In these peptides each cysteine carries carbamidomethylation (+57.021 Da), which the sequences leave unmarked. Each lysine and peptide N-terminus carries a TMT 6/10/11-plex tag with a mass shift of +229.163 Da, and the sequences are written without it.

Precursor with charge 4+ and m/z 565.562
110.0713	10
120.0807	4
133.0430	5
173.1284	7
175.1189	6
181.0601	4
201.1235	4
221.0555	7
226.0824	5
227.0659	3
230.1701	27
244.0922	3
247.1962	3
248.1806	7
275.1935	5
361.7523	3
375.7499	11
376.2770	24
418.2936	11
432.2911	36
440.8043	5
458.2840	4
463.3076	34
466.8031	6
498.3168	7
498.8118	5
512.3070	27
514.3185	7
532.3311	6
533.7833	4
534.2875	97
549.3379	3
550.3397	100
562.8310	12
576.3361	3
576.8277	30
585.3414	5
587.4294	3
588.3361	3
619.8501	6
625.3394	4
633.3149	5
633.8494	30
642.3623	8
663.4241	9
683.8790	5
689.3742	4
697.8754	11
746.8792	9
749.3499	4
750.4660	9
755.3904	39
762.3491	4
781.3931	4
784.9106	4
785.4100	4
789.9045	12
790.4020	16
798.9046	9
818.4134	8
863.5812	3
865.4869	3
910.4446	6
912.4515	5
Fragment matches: [(376.2770, "y1+ +K"), (463.3076, "y2+ +S"), (550.3397, "y3+ +S"), (663.4241, "y4+ +I"), (865.4869, "y6+ +DS"), (587.4294, "b1+ +K"), (375.7499, "b2++ +Y"), (863.5812, "b3+ +I"), (432.2911, "b3++"), (512.3070, "b4++ +C"), (576.8277, "b5++ +E"), (633.8494, "b6++ +N"), (697.8754, "b7++ +Q"), (755.3904, "b8++ +D"), (798.9046, "b9++ +S"), (532.3311, "y3-H2O+"), (625.3394, "b6-NH3++"), (689.3742, "b7-NH3++"), (746.8792, "b8-NH3++"), (789.9045, "b9-H2O++"), (790.4020, "b9-NH3++"), (173.1284, "int(SI-CO)"), (201.1235, "int(SI)"), (226.0824, "int(EN-H2O)"), (244.0922, "int(EN)"), (133.0430, "immonium C(cam)"), (230.1701, "whole tag")]
Possible peptides:
1. KYICENQDSISSK | very strong, 99%
Modified residues: only the fixed ones
Species: Homo sapiens
Precursor neutral mass: 2258.219 Da
Order not fixed by the main ion series: none

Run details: The material is from Homo sapiens. Sample conditions: material: vitreous humor. The peptides come from proteins digested with trypsin. Precursors were fragmented using HCD; instrument: Orbitrap Exploris 480.